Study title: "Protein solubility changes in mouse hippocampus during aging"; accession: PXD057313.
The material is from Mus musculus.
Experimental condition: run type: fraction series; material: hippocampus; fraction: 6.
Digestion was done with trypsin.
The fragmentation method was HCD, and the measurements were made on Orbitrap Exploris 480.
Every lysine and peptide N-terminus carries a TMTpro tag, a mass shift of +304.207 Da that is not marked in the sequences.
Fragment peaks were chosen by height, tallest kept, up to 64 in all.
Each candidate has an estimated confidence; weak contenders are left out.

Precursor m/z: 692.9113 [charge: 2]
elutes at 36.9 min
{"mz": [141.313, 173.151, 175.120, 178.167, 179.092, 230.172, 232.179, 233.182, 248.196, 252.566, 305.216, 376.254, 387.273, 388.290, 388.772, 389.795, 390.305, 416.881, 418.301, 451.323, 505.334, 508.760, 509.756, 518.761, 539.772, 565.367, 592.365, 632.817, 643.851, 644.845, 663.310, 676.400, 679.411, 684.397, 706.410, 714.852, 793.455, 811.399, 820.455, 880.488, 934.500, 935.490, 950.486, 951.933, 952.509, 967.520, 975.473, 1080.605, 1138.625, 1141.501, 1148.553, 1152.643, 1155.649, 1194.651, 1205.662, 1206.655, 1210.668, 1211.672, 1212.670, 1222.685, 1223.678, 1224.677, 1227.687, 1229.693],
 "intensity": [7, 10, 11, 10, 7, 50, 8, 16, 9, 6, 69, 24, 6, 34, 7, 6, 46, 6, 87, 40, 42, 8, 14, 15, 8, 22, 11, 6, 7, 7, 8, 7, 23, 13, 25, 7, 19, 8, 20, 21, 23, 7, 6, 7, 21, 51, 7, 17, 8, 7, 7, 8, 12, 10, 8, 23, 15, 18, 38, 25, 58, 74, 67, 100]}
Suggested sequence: LSSNNNK
Match probability: 99%
Modifications: only the fixed ones; Monoisotopic mass: 1383.7967 Da; Precursor mass error: +8.2 ppm; Intensity explained: 38%; Bond coverage: 6 of 6; Taxon: Mus musculus
Peak annotations: 305.22 = cleaved tag | 390.31 = a1 | 418.30 = b1 | 451.32 = y1 | 505.33 = b2 | 565.37 = y2 | 592.37 = b3 | 679.41 = y3 | 684.40 = precursor-NH3^2+ | 706.41 = b4 | 793.46 = y4 | 820.46 = b5 | 880.49 = y5 | 934.50 = b6 | 950.49 = y6-NH3 | 967.52 = y6